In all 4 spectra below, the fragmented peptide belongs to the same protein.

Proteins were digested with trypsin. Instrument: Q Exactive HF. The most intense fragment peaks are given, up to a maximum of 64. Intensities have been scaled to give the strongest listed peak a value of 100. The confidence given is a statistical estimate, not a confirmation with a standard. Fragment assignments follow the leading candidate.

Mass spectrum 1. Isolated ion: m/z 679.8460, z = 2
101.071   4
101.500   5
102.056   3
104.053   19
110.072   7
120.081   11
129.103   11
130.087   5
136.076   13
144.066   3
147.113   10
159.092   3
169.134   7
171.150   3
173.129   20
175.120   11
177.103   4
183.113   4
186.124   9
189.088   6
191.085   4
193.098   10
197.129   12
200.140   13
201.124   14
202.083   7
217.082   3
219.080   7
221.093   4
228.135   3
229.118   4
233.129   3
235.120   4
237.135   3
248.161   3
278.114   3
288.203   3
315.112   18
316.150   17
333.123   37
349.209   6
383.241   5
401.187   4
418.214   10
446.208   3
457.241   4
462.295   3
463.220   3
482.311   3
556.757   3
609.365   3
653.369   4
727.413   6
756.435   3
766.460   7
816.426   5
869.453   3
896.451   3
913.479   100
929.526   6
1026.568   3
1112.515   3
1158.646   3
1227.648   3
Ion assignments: 104.05 -> immonium M | 136.08 -> immonium Y | 175.12 -> y1 | 191.09 -> a2 | 200.14 -> internal-NI-28 | 202.08 -> internal-SN | 219.08 -> b2 | 228.14 -> internal-NI | 315.11 -> b3-18 | 333.12 -> b3 | 418.21 -> a4 | 446.21 -> b4 | 457.24 -> y7(2+) | 463.22 -> internal-PYTT | 653.37 -> y5 | 816.43 -> y6 | 896.45 -> y7-17 | 913.48 -> y7 | 1026.57 -> y8 | 1227.65 -> y10
Sequence: MSNIPYTTIYR, probability 0.99

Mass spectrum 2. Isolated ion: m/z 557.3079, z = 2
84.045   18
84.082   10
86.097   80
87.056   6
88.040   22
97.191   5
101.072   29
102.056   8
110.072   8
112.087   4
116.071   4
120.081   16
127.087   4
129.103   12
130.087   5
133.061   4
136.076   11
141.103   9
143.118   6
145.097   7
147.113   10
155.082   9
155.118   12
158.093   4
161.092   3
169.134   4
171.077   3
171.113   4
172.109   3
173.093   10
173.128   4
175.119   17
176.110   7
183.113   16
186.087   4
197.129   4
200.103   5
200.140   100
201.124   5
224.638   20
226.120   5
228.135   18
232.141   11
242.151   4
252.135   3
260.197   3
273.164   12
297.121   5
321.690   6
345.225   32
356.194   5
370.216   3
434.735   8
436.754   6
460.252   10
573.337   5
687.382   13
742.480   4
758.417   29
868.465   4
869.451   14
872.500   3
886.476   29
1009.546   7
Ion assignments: 84.05 -> immonium Q-17 | 86.10 -> immonium L/I | 87.06 -> a1 | 88.04 -> immonium D | 101.07 -> immonium Q | 112.09 -> immonium R-17 | 143.12 -> internal-IG-28 | 158.09 -> y1-17 | 171.11 -> internal-IG | 172.11 -> internal-QA-28 | 175.12 -> y1 | 186.09 -> internal-AN | 200.10 -> internal-QA | 200.14 -> a2 | 228.14 -> b2 | 232.14 -> y2 | 242.15 -> internal-IQ | 345.23 -> y3 | 356.19 -> b3 | 434.74 -> y8-18(2+) | 460.25 -> y4 | 573.34 -> y5 | 687.38 -> y6 | 758.42 -> y7 | 868.47 -> y8-18 | 869.45 -> y8-17 | 886.48 -> y8
Sequence: NIQANLDIGR, probability 0.99

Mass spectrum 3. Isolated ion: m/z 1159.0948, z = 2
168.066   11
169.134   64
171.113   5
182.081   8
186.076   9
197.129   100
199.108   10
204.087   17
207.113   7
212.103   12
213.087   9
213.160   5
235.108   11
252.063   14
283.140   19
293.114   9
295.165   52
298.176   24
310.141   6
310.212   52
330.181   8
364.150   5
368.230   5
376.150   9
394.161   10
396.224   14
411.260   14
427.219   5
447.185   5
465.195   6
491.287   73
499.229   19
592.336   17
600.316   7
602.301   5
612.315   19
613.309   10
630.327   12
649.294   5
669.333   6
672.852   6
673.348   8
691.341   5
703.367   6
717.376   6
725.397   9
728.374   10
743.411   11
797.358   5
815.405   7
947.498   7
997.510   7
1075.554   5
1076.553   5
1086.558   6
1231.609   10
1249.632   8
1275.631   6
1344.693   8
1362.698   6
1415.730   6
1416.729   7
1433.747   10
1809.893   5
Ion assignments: 182.08 -> y1 | 283.14 -> internal-PNA | 295.17 -> y2 | 298.18 -> internal-TPV | 310.21 -> internal-PVL | 330.18 -> b3-18 | 364.15 -> internal-AYE | 376.15 -> internal-YET-18 | 394.16 -> internal-YET | 396.22 -> internal-PNAL | 411.26 -> internal-TPVL | 427.22 -> internal-ETPV | 465.20 -> internal-AYET | 491.29 -> y4 | 592.34 -> y5 | 600.32 -> internal-PNALGF | 612.32 -> b6-18 | 630.33 -> b6 | 703.37 -> y6-18 | 725.40 -> b7-18 | 743.41 -> b7 | 947.50 -> b9 | 1075.55 -> b10 | 1076.55 -> b10 isotope | 1231.61 -> b12-18 | 1249.63 -> b12 | 1344.69 -> b13-18 | 1362.70 -> b13 | 1415.73 -> b14-18 | 1416.73 -> b14-17 | 1433.75 -> b14 | 1809.89 -> b17-17
Sequence: LSFPNALGFQSSIAYETPVLY, probability 0.99

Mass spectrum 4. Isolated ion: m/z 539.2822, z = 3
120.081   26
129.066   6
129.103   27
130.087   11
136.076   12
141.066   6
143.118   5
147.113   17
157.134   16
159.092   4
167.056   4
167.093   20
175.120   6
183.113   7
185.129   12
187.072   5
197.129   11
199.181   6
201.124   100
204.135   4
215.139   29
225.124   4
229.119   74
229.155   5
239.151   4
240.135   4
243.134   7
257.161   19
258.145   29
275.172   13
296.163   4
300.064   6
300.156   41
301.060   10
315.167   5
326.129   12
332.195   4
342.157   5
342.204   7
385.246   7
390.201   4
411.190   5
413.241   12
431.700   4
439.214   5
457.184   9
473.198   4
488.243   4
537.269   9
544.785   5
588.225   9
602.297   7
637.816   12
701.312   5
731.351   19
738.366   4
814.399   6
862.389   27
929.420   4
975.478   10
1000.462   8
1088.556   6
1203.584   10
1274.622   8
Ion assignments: 120.08 -> immonium F | 129.10 -> y1-18 | 130.09 -> y1-17 | 147.11 -> y1 | 157.13 -> internal-IA-28 | 185.13 -> internal-IA | 187.07 -> internal-AD | 201.12 -> a2 | 215.14 -> internal-EI-28 | 225.12 -> internal-EI-18 | 229.12 -> b2 | 243.13 -> internal-EI | 257.16 -> y2-18 | 258.15 -> y2-17 | 275.17 -> y2 | 300.16 -> internal-IAD | 326.13 -> internal-MH(+57.02) | 342.16 -> internal-H(+57.02)F | 342.20 -> b3 | 385.25 -> a4 | 390.20 -> y3 | 413.24 -> b4 | 431.70 -> y6(2+) | 439.21 -> internal-IMH(+57.02) | 457.18 -> internal-H(+57.02)FD | 473.20 -> internal-MH(+57.02)F | 488.24 -> y7(2+) | 537.27 -> y4 | 544.79 -> y8(2+) | 588.23 -> internal-MH(+57.02)FD | 602.30 -> y9(2+) | 637.82 -> y10(2+) | 731.35 -> y5 | 862.39 -> y6 | 975.48 -> y7 | 1088.56 -> y8 | 1203.58 -> y9 | 1274.62 -> y10
Sequence: VEIADLIMH(+57.02)FDQK, probability 0.90

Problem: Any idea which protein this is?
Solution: Vitellogenin B (A0A4Y5R7W2, Locusta migratoria).

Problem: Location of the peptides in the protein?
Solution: LSFPNALGFQSSIAYETPVLY (465-485), MSNIPYTTIYR (587-597), NIQANLDIGR (892-901), VEIADLIMHFDQK (1172-1184).

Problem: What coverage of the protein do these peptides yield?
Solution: The coverage comes to 55 of 1371 residues, or 4%.